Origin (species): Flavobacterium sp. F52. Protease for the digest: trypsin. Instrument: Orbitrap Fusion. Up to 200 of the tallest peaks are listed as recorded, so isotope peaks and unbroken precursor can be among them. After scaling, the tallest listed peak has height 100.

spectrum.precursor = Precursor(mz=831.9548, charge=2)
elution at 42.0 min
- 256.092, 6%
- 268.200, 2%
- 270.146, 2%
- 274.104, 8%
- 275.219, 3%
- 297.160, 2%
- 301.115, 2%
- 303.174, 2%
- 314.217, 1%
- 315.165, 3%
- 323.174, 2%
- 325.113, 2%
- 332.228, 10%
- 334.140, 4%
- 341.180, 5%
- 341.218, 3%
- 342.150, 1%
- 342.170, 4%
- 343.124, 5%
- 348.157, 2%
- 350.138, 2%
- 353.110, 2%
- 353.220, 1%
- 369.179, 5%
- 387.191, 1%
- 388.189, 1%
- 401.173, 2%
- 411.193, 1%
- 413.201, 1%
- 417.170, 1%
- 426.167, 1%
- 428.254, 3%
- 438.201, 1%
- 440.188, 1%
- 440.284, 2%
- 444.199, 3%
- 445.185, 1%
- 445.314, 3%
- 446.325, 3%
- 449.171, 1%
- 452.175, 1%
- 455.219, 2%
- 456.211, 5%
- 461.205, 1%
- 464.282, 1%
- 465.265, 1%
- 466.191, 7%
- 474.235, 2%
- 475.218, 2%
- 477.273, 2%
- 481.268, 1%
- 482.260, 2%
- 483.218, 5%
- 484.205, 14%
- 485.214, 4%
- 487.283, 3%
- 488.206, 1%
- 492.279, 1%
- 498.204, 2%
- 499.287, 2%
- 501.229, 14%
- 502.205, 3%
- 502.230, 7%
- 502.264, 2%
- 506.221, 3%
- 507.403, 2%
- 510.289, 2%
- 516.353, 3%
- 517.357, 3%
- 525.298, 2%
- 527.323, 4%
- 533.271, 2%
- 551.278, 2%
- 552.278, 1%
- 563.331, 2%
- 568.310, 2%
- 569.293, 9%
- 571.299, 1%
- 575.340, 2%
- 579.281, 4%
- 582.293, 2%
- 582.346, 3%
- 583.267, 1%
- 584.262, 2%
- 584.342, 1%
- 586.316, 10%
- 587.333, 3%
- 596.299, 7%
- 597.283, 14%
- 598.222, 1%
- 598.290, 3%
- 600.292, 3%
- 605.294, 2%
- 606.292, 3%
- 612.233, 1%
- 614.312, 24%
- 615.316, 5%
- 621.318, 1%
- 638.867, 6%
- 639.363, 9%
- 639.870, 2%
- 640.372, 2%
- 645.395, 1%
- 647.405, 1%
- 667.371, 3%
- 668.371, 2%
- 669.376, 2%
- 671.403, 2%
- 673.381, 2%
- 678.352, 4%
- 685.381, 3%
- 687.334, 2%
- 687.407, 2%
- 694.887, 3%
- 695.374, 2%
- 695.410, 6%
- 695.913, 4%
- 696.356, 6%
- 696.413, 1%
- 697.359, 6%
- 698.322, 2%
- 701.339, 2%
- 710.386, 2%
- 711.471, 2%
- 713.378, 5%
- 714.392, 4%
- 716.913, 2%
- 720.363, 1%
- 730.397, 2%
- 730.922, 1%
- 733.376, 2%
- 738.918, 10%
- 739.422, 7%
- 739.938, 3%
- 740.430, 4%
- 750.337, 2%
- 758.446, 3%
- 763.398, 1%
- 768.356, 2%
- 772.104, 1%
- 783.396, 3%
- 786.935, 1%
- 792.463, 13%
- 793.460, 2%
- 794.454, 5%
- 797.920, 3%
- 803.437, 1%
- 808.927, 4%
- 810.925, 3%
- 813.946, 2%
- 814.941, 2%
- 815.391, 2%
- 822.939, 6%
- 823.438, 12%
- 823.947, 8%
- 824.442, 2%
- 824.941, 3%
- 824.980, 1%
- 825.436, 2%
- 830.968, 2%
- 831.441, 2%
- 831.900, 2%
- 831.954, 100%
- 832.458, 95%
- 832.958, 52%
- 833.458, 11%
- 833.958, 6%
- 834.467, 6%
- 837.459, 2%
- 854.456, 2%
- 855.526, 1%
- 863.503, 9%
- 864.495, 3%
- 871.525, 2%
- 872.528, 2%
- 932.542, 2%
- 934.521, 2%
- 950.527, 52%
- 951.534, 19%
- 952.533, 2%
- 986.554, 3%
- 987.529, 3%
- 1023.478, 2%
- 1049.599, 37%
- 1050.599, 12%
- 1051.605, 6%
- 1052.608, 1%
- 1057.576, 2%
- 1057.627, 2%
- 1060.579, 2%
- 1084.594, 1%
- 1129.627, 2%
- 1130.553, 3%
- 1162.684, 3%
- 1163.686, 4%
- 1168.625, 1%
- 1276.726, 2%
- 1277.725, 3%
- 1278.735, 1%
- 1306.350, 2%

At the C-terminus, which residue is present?
Lysine, symbol K.

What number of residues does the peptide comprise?
Residue count: 16.

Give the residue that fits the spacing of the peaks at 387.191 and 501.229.
Spacing 114.038 -> asparagine (N), residue mass 114.043.

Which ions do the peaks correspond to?
256.092	b3-H2O
274.104	b3
314.217	y3-H2O
315.165	int. SLN
332.228	y3
341.218	int. LNI
348.157	int. AFE
369.179	b4-H2O
387.191	b4
440.284	int. LNIV
445.314	y4
483.218	b5-H2O
484.205	b5-NH3
501.229	b5
502.230	b5 M+1
516.353	y5
525.298	y10(2+)
586.316	a6
596.299	b6-H2O
597.283	b6-NH3
598.290	b6-NH3 M+1
614.312	b6
615.316	b6 M+1
638.867	y12(2+)
645.395	y6
695.374	b7-H2O
695.410	y13(2+)
695.913	y13(2+) M+1
696.356	b7-NH3
696.413	y13(2+) M+2
713.378	b7
738.918	y14(2+)
739.422	y14(2+) M+1
783.396	b8-NH3
792.463	y7
793.460	y7 M+1
794.454	y15-H2O(2+)
803.437	y15(2+)
822.939	parent-H2O(2+)
823.438	parent-NH3(2+)
831.954	parent(2+)
832.458	parent(2+) M+1
832.958	parent(2+) M+2
833.458	parent(2+) M+3
863.503	y8
950.527	y9
951.534	y9 M+1
952.533	y9 M+2
1049.599	y10
1050.599	y10 M+1
1051.605	y10 M+2
1052.608	y10 M+3
1130.553	b11-NH3
1162.684	y11
1163.686	y11 M+1
1276.726	y12
1277.725	y12 M+1
1278.735	y12 M+2

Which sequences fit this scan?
{"GESLNIVSAFEALGKK": "confident"}

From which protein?
Dihydroxy-acid dehydratase (ilvD, A0AAC9D341, Flavobacterium anhuiense), residues 156 to 171.

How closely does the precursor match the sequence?
Using the theoretical m/z of 831.9567, one obtains an error of -2.3 ppm.

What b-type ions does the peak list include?
b3, b4, b5, b6 and b7.

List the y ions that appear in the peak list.
y3, y4, y5, y6, y7, y8, y9, y10, y11, y12, y13, y14 and y15.